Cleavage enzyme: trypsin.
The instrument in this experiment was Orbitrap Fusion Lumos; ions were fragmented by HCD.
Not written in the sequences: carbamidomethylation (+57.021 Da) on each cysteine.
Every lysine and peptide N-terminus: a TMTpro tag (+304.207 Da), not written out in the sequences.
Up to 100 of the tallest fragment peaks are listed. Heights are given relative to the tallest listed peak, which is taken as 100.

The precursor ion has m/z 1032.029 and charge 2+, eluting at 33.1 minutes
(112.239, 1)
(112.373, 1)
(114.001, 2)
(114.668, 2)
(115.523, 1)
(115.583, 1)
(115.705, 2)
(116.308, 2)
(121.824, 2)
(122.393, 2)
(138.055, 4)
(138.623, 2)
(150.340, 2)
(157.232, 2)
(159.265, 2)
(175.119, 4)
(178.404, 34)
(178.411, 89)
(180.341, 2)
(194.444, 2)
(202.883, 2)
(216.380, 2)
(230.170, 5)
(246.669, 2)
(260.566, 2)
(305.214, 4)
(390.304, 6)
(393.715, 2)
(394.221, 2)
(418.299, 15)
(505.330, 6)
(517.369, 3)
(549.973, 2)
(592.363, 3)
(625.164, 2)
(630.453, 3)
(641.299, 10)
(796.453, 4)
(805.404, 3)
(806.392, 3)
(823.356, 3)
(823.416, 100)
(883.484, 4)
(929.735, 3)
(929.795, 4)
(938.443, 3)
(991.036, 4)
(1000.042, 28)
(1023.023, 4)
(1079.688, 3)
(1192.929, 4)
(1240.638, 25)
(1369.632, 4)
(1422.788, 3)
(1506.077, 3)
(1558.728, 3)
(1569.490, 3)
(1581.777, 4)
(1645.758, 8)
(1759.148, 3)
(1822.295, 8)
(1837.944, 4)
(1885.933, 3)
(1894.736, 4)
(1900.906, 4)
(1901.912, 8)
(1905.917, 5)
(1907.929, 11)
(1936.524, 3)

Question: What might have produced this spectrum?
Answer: LSSGFSLEDPQTHANR
Match confidence: 99%
Next best: n/a

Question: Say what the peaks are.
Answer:
m/z 823.416: y7
m/z 1240.638: b9
m/z 418.299: b1
m/z 1645.758: y15
m/z 390.304: a1
m/z 505.330: b2
m/z 1023.023: p-H2O^2
m/z 175.119: y1
m/z 796.453: b5
m/z 305.214: tag ion
m/z 883.484: b6
m/z 938.443: y8
m/z 592.363: b3
m/z 1558.728: y14
m/z 806.392: y7-NH3
m/z 805.404: y7-H2O

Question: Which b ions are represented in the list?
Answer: b1, b2, b3, b5, b6 and b9.